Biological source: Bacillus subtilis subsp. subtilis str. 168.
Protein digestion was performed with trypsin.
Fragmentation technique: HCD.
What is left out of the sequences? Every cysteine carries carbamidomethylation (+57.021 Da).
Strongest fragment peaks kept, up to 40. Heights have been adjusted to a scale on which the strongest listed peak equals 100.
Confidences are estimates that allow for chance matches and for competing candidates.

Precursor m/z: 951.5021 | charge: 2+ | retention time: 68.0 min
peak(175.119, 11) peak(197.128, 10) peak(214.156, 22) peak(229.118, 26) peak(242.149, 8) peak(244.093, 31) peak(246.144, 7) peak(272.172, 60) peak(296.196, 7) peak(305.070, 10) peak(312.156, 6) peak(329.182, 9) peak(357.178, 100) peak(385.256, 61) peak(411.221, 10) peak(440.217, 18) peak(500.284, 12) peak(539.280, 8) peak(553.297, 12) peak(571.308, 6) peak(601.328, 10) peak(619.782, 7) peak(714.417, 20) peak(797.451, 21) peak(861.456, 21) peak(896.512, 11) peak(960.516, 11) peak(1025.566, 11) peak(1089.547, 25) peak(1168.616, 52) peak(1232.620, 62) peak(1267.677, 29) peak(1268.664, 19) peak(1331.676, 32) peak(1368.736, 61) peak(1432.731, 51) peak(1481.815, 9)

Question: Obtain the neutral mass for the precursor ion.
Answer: 1900.990 Da, where the mass equals 2 times (m/z − 1.00728).

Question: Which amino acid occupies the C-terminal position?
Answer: Residue: arginine (R).

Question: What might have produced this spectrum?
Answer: {"LDQITVE[Methyl]EVM[Oxidation]LTDIPR": 0.85}

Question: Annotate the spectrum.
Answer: 175.119 = y(1); 214.156 = QI-CO internal; 229.118 = b(2); 242.149 = QI internal; 244.093 = DQ internal; 272.172 = y(2); 329.182 = a(3); 357.178 = b(3); 385.256 = y(3); 500.284 = y(4); 553.297 = b(5)-H2O; 571.308 = b(5); 601.328 = y(5); 714.417 = y(6); 797.451 = y(7)-CH4SO; 861.456 = y(7); 960.516 = y(8); 1025.566 = y(9)-CH4SO; 1089.547 = y(9); 1168.616 = y(10)-CH4SO; 1232.620 = y(10); 1331.676 = y(11); 1368.736 = y(12)-CH4SO; 1432.731 = y(12); 1481.815 = y(13)-CH4SO

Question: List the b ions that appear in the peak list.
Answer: b2, b3 and b5.

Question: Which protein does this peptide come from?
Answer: Cyclic di-AMP receptor B (darB, O31698), residues 81 to 96.

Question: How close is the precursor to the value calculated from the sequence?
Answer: theoretical_mz=951.4981; error=+4.2 ppm.